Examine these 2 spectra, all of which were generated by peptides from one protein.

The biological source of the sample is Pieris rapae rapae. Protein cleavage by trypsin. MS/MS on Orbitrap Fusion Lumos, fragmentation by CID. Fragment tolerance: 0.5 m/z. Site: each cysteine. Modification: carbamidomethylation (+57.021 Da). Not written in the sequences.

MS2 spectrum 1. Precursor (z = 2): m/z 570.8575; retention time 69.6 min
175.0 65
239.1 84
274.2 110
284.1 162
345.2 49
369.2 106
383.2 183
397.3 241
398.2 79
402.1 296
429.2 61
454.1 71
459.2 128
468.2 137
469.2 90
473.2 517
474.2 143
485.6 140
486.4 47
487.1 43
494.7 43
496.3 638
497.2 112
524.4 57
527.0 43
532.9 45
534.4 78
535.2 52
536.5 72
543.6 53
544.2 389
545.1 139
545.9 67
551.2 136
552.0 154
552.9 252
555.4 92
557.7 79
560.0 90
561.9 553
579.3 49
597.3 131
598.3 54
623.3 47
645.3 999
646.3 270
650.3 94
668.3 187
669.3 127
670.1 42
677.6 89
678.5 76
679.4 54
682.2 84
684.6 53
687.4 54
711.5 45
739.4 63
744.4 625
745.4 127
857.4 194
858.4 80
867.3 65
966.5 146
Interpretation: LGILVTAAQVR (0.99)
What each peak is:
175.0 65 y1
239.1 84 ?
274.2 110 y2
284.1 162 b3
345.2 49 ?
369.2 106 a4
383.2 183 ?
397.3 241 b4
398.2 79 b4 iso1
402.1 296 y3
429.2 61 y8++
454.1 71 ?
459.2 128 ?
468.2 137 a5
469.2 90 ?
473.2 517 y4
474.2 143 y4 iso1
485.6 140 y9++
486.4 47 ?
487.1 43 ?
494.7 43 ?
496.3 638 b5
497.2 112 b5 iso1
524.4 57 ?
527.0 43 ?
532.9 45 ?
534.4 78 ?
535.2 52 ?
536.5 72 ?
543.6 53 ?
544.2 389 y5
545.1 139 y5 iso1
545.9 67 ?
551.2 136 ?
552.0 154 ?
552.9 252 ?
555.4 92 ?
557.7 79 ?
560.0 90 ?
561.9 553 prec-H2O++
579.3 49 b6-H2O
597.3 131 b6
598.3 54 b6 iso1
623.3 47 ?
645.3 999 y6
646.3 270 y6 iso1
650.3 94 b7-H2O
668.3 187 b7
669.3 127 ?
670.1 42 ?
677.6 89 ?
678.5 76 ?
679.4 54 ?
682.2 84 ?
684.6 53 ?
687.4 54 ?
711.5 45 ?
739.4 63 b8
744.4 625 y7
745.4 127 y7 iso1
857.4 194 y8
858.4 80 y8 iso1
867.3 65 b9
966.5 146 b10

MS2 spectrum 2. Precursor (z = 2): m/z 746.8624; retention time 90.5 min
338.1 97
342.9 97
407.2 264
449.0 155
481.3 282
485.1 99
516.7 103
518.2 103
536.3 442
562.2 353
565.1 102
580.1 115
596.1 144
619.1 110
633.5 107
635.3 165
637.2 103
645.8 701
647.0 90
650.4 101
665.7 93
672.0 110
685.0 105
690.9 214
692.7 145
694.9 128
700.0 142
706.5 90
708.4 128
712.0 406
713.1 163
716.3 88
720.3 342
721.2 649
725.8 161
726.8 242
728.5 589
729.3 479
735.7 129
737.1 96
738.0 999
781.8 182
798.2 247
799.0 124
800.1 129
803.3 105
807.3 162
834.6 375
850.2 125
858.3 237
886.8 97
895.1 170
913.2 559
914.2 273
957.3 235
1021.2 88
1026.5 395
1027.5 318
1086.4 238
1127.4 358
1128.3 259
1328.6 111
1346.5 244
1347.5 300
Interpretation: DSYTLDYVEFIK (0.99)
What each peak is:
338.1 97 a3
342.9 97 ?
407.2 264 y3
449.0 155 b4-H2O
481.3 282 ?
485.1 99 ?
516.7 103 ?
518.2 103 y4-H2O
536.3 442 y4
562.2 353 b5-H2O
565.1 102 ?
580.1 115 b5
596.1 144 ?
619.1 110 ?
633.5 107 ?
635.3 165 y5
637.2 103 ?
645.8 701 y10++
647.0 90 ?
650.4 101 ?
665.7 93 ?
672.0 110 ?
685.0 105 ?
690.9 214 ?
692.7 145 ?
694.9 128 ?
700.0 142 ?
706.5 90 ?
708.4 128 ?
712.0 406 ?
713.1 163 ?
716.3 88 ?
720.3 342 ?
721.2 649 ?
725.8 161 ?
726.8 242 ?
728.5 589 ?
729.3 479 ?
735.7 129 ?
737.1 96 ?
738.0 999 prec-H2O++
781.8 182 ?
798.2 247 y6
799.0 124 ?
800.1 129 ?
803.3 105 ?
807.3 162 ?
834.6 375 ?
850.2 125 ?
858.3 237 b7
886.8 97 ?
895.1 170 ?
913.2 559 y7
914.2 273 y7 iso1
957.3 235 b8
1021.2 88 ?
1026.5 395 y8
1027.5 318 y8 iso1
1086.4 238 b9
1127.4 358 y9
1128.3 259 y9 iso1
1328.6 111 ?
1346.5 244 b11
1347.5 300 ?

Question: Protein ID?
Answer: EF-hand domain-containing protein (PMACD_LOCUS4461, A0A821Q344, Pieris macdunnoughi).

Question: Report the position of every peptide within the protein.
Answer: DSYTLDYVEFIK (194-205), LGILVTAAQVR (442-452).

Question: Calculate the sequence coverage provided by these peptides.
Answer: 3% coverage, from 23 of 715 residues.